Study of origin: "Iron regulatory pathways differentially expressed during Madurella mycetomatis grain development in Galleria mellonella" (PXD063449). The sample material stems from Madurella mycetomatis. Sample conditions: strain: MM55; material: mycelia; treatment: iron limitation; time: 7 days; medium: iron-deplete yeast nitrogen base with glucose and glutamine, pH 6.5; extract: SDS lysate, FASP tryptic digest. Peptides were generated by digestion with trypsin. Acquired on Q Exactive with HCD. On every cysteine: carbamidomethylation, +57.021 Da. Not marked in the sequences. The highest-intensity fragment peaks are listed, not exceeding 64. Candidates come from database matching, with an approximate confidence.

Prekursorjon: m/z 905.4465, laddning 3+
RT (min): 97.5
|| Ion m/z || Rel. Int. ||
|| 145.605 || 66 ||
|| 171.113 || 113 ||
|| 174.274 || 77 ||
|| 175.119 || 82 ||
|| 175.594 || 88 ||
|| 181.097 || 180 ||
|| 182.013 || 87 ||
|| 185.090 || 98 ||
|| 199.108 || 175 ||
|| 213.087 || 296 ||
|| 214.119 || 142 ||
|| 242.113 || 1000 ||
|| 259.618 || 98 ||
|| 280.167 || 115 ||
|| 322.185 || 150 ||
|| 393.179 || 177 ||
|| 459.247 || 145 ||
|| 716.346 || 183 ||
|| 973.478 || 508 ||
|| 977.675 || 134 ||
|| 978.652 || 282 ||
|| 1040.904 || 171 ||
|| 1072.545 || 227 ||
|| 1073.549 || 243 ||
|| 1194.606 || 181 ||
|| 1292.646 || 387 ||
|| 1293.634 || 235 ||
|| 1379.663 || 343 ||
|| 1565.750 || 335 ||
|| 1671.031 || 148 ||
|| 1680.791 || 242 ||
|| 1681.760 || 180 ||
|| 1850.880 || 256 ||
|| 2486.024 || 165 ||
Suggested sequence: [+42.0106]-AQLPDPTVGLDWSGYVGSIQEHFR
Reliability: almost certain, 99%
PTMs: acetylation on the N-terminus
Theoretical neutral mass: 2713.3136 Da
Bond coverage: 12 of 23
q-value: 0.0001
Stretches of unproven order: A1-Q2, L3-V8, G9-L10, G14-Y15, G17-I19, Q20-E21
Peak annotations: 171.113: int GL, 175.119: y1, 181.097: int PT-H2O, 185.090: int PD-CO, 199.108: int PT, 213.087: int PD, 214.119: a2, 242.113: b2, 322.185: y2, 459.247: y3, 716.346: y5, 973.478: y8, 1072.545: y9, 1073.549: y9 isotope, 1292.646: y11, 1379.663: y12, 1565.750: y13, 1680.791: y14, 1850.880: y16